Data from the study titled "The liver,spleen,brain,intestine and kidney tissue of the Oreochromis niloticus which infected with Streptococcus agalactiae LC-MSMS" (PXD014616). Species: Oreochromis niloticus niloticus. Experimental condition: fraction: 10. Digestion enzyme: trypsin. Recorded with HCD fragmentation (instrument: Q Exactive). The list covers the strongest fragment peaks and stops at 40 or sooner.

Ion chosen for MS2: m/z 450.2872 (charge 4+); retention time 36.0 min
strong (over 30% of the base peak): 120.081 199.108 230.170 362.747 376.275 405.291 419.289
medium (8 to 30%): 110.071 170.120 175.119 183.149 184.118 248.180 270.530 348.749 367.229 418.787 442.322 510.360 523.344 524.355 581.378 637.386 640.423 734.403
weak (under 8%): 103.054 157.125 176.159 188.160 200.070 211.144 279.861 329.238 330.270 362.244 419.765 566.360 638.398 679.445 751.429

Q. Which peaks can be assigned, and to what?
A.
419.289,b3++
362.747,b2++
376.275,y1
230.170,whole tag
120.081,immonium F
110.071,immonium H
183.149,internal-IP-CO
184.118,b1++
581.378,b6++
523.344,y2
524.355,b5++
367.229,b1
734.403,y4-NH3
637.386,y3
638.398,b7++
279.861,b3+++
751.429,y4
211.144,internal-IP

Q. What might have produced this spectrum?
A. (tmt)-HK(tmt)IPINNFK(tmt) - confident